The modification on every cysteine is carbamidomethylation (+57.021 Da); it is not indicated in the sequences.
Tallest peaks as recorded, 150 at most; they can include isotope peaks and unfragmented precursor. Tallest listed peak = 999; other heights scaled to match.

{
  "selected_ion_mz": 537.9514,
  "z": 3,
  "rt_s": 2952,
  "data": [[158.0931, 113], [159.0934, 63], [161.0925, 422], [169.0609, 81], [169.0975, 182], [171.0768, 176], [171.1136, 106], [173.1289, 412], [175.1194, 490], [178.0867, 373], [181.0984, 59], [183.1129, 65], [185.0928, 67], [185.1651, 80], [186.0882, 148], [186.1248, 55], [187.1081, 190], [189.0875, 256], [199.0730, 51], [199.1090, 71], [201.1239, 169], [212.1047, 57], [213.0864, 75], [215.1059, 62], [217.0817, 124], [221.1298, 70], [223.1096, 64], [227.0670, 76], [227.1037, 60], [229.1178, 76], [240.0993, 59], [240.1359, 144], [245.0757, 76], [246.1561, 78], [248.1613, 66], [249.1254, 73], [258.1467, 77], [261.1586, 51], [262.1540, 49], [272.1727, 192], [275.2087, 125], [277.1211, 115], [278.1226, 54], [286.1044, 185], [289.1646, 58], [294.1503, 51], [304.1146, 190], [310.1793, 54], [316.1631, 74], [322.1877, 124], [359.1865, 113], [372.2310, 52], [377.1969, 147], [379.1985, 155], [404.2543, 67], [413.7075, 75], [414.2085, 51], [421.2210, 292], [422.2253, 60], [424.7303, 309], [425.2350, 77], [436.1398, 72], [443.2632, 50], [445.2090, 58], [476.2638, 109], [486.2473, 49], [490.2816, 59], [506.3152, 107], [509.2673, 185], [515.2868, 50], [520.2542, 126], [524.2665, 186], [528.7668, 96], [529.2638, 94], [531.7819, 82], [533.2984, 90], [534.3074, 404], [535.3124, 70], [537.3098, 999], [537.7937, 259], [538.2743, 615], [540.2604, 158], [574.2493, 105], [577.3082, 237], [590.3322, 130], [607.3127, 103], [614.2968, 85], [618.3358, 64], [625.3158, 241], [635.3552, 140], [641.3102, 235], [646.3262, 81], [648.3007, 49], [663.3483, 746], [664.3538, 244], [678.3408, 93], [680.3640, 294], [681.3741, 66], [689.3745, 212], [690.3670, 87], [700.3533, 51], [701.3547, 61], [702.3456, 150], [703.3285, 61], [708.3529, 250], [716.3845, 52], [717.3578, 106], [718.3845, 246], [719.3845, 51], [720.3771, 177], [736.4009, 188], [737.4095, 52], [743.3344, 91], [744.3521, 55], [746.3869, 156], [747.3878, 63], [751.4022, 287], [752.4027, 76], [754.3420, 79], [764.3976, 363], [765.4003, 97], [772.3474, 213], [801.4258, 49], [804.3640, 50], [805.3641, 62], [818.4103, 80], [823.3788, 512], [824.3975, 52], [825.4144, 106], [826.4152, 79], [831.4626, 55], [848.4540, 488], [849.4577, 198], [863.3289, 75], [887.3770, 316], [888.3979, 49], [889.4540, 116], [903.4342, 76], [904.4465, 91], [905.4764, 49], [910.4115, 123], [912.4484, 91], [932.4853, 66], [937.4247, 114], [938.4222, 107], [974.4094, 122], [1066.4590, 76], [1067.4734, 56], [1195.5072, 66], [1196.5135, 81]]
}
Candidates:
- RTYIETPAFEEKK, 0.99
Chemical formula: C73H114N18O23; Precursor error: +1.2 ppm; Share of listed intensity explained: 26%; Cleavages seen: 9 of 12; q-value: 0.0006; Measured neutral mass: 1610.832 Da
What each peak is:
258.1467 y4-H2O++
275.2087 y2
404.2543 y3
421.2210 b3
422.2253 b3 13C
424.7303 y7++
425.2350 y7++ 13C
445.2090 internal PAFE
515.2868 y4-H2O
533.2984 y4
534.3074 b4
535.3124 b4 13C
574.2493 internal PAFEE
635.3552 a5
646.3262 b5-NH3
663.3483 b5
664.3538 b5 13C
680.3640 y5
702.3456 internal PAFEEK
736.4009 a6
737.4095 a6 13C
746.3869 b6-H2O
747.3878 b6-H2O 13C
751.4022 y6
752.4027 y6 13C
764.3976 b6
765.4003 b6 13C
848.4540 y7
849.4577 y7 13C
932.4853 b8
Looks chimeric with: TSDM[Oxidation]TFMAR, charge 2, m/z 538.23; its peaks: y1 175.1194, b2 189.0875, y2 246.1561, b3 304.1146, y3 377.1969, y4 524.2665, y5 625.3158, y6 772.3474, y7 887.3770, y8 974.4094

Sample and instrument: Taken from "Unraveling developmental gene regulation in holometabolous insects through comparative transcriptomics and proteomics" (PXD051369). Origin (species): Bombyx mori. Cryo-milled whole animals lysed in LDS/DTT, short NuPAGE gel run, in-gel trypsin digestion, C18 StageTips; 50 cm C18 nanoLC, Orbitrap Exploris 480, positive mode, top-20 DDA; MaxQuant LFQ. The sample: material: whole animal; time: pupa, day 3 post-pupation; stage: pupa. Digest: trypsin. For these measurements the instrument was Orbitrap Exploris 480 and fragmentation was done by HCD.